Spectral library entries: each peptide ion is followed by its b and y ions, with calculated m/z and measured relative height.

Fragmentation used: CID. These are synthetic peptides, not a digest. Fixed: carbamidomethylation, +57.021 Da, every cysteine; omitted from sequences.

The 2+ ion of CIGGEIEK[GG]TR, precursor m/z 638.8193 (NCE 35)
274.12,15[b2] 276.17,22[y2] 331.14,20[b3] 380.72,3[y5 2+] 388.16,3[b4] 445.24,3[y6 2+]
473.75,2[y7 2+] 501.24,6[b8 2+] 502.26,8[y8 2+] 517.21,31[b5] 518.30,28[y3] 551.76,1[b9 2+]
558.80,57[y9 2+] 630.29,64[b6] 647.35,36[y4] 759.33,17[b7] 760.43,43[y5] 889.47,11[y6]
946.50,17[y7] 1001.47,14[b8] 1003.52,100[y8] 1102.52,4[b9]

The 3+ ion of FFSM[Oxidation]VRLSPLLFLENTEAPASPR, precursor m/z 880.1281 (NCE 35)
272.17,5[y2] 359.20,6[y3] 527.29,72[y5] 529.21,4[b4] 598.33,31[y6] 654.36,6[b11 2+]
666.33,2[y12 2+] 727.37,25[y7] 779.42,2[y14 2+] 784.38,24[b6] 828.42,10[y8] 848.96,29[b14 2+]
871.46,4[y16 2+] 897.47,3[b7] 905.98,10[b15 2+] 942.46,10[y9] 956.51,20[b16 2+] 984.50,5[b8]
1021.03,39[b17 2+] 1055.59,3[y19 2+] 1056.55,100[b18 2+] 1071.51,8[y10] 1105.07,3[b19 2+] 1129.10,1[y20 2+]
1140.59,21[b20 2+] 1184.59,38[y11] 1194.63,2[b10] 1307.72,5[b11] 1454.79,3[b12] 1567.87,1[b13]

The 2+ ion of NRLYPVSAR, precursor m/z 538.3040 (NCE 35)
175.12,19[y1] 246.16,2[y2] 265.16,2[y5 2+] 271.15,20[b2] 322.68,5[b5 2+] 333.19,7[y3]
372.21,3[b6 2+] 384.24,8[b3] 415.73,3[b7 2+] 432.26,5[y4] 451.25,3[b8 2+] 481.28,10[y8 2+]
529.31,100[y5] 547.30,25[b4] 644.35,3[b5] 692.37,46[y6] 743.42,27[b6] 805.46,56[y7]
830.45,14[b7] 901.49,31[b8]